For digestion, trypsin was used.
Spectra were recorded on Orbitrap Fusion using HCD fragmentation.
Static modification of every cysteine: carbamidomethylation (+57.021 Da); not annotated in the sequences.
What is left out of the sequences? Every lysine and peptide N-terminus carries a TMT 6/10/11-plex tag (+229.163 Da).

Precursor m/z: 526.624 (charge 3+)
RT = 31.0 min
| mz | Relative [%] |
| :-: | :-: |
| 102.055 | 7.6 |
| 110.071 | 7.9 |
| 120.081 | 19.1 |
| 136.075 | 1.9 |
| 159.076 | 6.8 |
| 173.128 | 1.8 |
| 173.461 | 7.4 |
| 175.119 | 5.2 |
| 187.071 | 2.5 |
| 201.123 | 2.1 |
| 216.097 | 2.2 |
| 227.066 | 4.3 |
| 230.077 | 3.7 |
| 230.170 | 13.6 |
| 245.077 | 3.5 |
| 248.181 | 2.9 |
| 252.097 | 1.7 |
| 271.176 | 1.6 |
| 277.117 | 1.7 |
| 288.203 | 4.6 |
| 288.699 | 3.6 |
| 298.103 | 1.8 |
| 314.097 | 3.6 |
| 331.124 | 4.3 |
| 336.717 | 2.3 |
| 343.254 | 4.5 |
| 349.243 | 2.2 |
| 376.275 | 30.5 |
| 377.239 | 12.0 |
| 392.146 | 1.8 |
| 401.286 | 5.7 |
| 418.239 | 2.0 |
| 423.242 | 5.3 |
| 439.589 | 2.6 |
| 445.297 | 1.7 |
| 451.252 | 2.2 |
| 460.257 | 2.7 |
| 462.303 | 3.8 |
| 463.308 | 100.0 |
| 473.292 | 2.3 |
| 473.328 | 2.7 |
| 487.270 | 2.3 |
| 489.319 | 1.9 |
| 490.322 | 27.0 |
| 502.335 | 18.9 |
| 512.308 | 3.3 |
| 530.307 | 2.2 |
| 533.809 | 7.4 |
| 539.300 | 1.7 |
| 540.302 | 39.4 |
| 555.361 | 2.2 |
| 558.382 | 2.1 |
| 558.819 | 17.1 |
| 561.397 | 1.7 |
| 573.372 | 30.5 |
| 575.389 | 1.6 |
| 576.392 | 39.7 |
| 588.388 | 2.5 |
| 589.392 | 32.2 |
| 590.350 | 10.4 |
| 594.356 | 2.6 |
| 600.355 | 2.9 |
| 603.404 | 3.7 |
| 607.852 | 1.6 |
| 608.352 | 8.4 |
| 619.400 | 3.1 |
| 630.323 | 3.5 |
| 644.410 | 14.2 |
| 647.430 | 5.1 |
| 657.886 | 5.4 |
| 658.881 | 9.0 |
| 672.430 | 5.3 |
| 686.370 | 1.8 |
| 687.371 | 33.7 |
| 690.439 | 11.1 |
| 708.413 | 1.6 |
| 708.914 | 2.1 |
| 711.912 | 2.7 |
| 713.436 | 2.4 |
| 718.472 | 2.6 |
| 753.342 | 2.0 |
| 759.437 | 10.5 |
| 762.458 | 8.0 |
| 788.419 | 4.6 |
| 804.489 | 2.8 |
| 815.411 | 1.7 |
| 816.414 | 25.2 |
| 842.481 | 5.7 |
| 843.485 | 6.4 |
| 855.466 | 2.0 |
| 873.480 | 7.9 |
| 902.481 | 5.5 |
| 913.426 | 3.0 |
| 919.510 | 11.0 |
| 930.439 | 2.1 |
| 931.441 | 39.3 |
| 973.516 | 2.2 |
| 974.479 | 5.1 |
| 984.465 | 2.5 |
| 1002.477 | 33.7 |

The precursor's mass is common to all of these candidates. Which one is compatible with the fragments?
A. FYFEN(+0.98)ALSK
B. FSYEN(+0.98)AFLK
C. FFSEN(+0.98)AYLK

Which one? A, FYFEN(+0.98)ALSK. Ion types: b and y; matched: 12 for A, 2 for B and 2 for C.

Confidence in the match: 99%
Interpreted peaks:
- y2, 463.31
- y3, 576.39
- b2, 540.30
- b5, 931.44
- b3, 687.37
- b6, 1002.48
- y1, 376.28
- b4, 816.41
- imm(F), 120.08
- cleaved tag, 230.17
- b1, 377.24
- y5, 762.46
- imm(E), 102.06
- internal-N(+0.98)A-CO, 159.08
- a6, 974.48
- y4, 647.43
- a4, 788.42
- internal-EN(+0.98)-H2O, 227.07
- y3^2, 288.70
- internal-EN(+0.98), 245.08
- a2, 512.31
- b5-H2O, 913.43
- b6-H2O, 984.47
- internal-N(+0.98)A, 187.07
- a1, 349.24
- internal-LS, 201.12
- y3-H2O, 558.38
- imm(Y), 136.08
- internal-FEN(+0.98), 392.15
- internal-LS-CO, 173.13
- y2-H2O, 445.30
- internal-FE, 277.12